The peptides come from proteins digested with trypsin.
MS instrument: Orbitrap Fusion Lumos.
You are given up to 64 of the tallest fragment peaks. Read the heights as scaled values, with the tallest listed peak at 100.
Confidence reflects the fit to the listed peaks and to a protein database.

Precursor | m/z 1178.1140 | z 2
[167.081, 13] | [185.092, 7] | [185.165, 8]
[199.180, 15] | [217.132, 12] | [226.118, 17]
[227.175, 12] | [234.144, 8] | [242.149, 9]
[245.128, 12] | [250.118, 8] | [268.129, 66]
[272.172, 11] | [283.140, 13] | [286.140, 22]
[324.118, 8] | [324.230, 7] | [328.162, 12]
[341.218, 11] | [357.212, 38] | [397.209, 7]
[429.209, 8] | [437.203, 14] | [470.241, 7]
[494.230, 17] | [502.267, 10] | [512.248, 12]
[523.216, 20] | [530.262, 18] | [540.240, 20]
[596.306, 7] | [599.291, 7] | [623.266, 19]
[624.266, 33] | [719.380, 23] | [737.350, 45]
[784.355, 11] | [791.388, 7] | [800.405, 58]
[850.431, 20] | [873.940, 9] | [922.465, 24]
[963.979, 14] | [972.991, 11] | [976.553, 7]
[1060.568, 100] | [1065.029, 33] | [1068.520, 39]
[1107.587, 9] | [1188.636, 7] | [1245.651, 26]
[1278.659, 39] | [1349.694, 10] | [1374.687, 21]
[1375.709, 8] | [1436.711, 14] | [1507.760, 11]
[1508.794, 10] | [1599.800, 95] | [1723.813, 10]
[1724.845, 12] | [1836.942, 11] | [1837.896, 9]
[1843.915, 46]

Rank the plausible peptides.
#1 IIPSTPFPQEGQPLILTC[+57.0215]ESK - confident

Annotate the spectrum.
234.144	y2
523.216	y4
624.266	y5
737.350	y6
850.431	y7
1060.568	y9
1188.636	y10
1245.651	y11
1374.687	y12
1599.800	y14
800.405	y14^2
873.940	y15^2
1843.915	y16
922.465	y16^2
972.991	y17^2
1065.029	y19^2
227.175	b2
324.230	b3
963.979	y17-H2O^2
199.180	a2
167.081	int. PS-H2O
185.092	int. PS
217.132	int. PF-CO
226.118	int. PQ
245.128	int. PF
268.129	int. PST-H2O
283.140	int. GQP
286.140	int. PST
470.241	int. PFPQ
530.262	int. PSTPF
540.240	int. PQEGQ
Apparently also in the isolation window: VIQAQTAFSANPANPAILSEASAPIPHDGNLYPR (3+, m/z 1177.60): y2 272.172, b3 341.218, y6 719.380, y9 1068.520, y11 1278.659, y12 1349.694, y14 1507.760